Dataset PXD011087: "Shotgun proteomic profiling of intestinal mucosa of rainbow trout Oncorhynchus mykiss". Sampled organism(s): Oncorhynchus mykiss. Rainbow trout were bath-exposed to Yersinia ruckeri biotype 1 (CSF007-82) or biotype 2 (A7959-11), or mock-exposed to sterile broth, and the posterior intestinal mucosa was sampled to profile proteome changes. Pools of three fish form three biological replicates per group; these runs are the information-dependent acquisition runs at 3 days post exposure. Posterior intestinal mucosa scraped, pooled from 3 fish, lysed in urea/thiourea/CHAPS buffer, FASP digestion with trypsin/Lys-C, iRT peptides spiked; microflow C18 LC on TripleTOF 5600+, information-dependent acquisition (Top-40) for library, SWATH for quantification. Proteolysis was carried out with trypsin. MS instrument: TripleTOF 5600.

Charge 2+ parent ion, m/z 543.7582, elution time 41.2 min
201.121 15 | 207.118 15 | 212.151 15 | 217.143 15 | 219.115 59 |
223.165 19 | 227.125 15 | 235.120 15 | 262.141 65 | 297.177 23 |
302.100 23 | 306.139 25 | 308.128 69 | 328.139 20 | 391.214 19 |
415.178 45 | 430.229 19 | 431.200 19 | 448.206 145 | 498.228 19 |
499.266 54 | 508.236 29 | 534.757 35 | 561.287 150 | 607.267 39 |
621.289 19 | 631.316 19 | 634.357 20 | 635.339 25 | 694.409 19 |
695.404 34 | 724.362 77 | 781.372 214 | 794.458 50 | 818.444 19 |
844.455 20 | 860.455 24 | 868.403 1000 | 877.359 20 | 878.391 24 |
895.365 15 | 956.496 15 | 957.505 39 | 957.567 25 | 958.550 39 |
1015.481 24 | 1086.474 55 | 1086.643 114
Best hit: AFSGYLGEDK
Probability correct: 99%
Runners-up: none
PTMs: none
Formula: C49H71N11O17
Theoretical neutral mass: 1085.5029 Da
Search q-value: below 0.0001
Stretches of unproven order: G7-E8, D9-K10
Fragment annotation:
262.141: y2
448.206: y4
561.287: y5
724.362: y6
781.372: y7
868.403: y8
1015.481: y9
508.236: y9++
219.115: b2
306.139: b3
534.757: parent-H2O++
302.100: int. GED